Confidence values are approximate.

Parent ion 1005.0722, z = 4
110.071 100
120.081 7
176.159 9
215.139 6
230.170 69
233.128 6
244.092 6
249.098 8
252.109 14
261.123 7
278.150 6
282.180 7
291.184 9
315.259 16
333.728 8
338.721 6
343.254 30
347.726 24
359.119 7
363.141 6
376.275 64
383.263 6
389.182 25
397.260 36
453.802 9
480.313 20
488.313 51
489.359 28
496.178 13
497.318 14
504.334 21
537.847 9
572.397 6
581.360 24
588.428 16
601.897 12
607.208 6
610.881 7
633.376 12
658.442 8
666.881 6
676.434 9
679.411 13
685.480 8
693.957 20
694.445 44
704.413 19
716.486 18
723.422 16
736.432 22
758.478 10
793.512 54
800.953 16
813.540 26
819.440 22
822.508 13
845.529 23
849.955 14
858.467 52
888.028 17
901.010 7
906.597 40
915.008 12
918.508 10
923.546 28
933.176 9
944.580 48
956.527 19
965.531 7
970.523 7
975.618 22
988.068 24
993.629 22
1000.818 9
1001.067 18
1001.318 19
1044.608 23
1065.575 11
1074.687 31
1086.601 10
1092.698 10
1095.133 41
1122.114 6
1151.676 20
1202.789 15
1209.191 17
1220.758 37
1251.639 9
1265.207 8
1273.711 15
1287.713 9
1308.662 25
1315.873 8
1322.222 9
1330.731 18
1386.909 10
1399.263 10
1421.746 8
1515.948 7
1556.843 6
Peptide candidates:
1) [TMT6plex]-IHTIVISVQHNEDITLEAMQEALK[TMT6plex]EQVIK[TMT6plex] [secure, 99%]
Chemical formula: C170[13C]12H305N42[15N]3O53S | Mass error: +0.2 ppm | Share of listed intensity explained: 80% | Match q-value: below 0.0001 | From protein: S-adenosylmethionine synthase isoform type-1 (Mat1a, Q91X83) | Measured neutral mass: 4016.260 Da | Order taken from the database: none
Labelled peaks: 376.275: y1, 489.359: y2, 588.428: y3, 716.486: y4, 845.529: y5, 1202.789: y6, 601.897: y6^2, 1315.873: y7, 658.442: y7^2, 1386.909: y8, 693.957: y8^2, 1515.948: y9, 758.478: y9^2, 822.508: y10^2, 888.028: y11^2, 923.546: y12^2, 988.068: y13^2, 1044.608: y14^2, 1095.133: y15^2, 1151.676: y16^2, 1209.191: y17^2, 1273.711: y18^2, 1330.731: y19^2, 1399.263: y20^2, 933.176: y20^3, 343.254: b1, 480.313: b2, 581.360: b3, 291.184: b3^2, 694.445: b4, 347.726: b4^2, 793.512: b5, 397.260: b5^2, 906.597: b6, 453.802: b6^2, 993.629: b7, 497.318: b7^2, 1092.698: b8, 1220.758: b9, 610.881: b9^2, 679.411: b10^2, 736.432: b11^2, 800.953: b12^2, 858.467: b13^2, 915.008: b14^2, 965.531: b15^2, 1086.601: b17^2, 1122.114: b18^2, 1265.207: y18-NH3^2, 1322.222: y19-NH3^2, 282.180: b3-H2O^2, 676.434: b4-H2O, 338.721: b4-H2O^2, 975.618: b7-H2O, 488.313: b7-H2O^2, 1074.687: b8-H2O, 537.847: b8-H2O^2, 849.955: b13-NH3^2, 956.527: b15-H2O^2, 315.259: a1, 1000.818: precursor-NH3^4, 215.139: int(TI), 244.092: int(NE), 252.109: int(HN), 359.119: int(NED), 496.178: int(HNED), 110.071: imm(H), 230.170: intact tag, 1001.067: precursor-NH3^4 13C, 1001.318: precursor-NH3^4 13C2

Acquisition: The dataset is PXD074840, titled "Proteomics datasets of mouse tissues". Biological source: Mus musculus. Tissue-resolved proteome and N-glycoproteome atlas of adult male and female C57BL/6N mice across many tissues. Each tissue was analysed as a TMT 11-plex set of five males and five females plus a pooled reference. Experimental condition: strain: C57BL/6N; sex: male and female mixed in TMT set. The protease here was trypsin. The fragmentation method was HCD, and the measurements were made on Orbitrap Exploris 240.